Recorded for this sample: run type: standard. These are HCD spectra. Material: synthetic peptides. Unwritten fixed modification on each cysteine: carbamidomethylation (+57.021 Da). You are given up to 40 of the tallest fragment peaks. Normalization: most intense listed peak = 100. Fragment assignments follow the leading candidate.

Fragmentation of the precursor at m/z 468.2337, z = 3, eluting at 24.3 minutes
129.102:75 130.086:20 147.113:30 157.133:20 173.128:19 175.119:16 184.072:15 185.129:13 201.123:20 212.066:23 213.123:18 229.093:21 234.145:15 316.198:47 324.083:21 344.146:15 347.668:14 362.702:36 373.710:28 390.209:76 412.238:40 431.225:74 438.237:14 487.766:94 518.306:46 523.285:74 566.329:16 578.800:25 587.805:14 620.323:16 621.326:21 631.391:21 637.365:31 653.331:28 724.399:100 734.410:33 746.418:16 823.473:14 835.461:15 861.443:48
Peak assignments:
ion	m/z
internal AL-CO	157.133
y1+	175.119
internal AL	185.129
b2-NH3+	212.066
b2+	229.093
y5++	316.198
internal LDD	344.146
y6++	373.710
y3+	390.209
y7++	431.225
y8++	487.766
y4+	518.306
y9++	523.285
y10-H2O++	578.800
y10++	587.805
y5+	631.391
y6+	746.418
y7+	861.443
Candidate: NNEALDDLKSQR [99%]
Chemical formula: C56H95N19O23 | Monoisotopic mass: 1401.6848 Da | Intensity explained: 52% | Bond coverage: 9 of 11 | Precursor neutral mass: 1401.679 Da | Stretches of unproven order: S10-Q11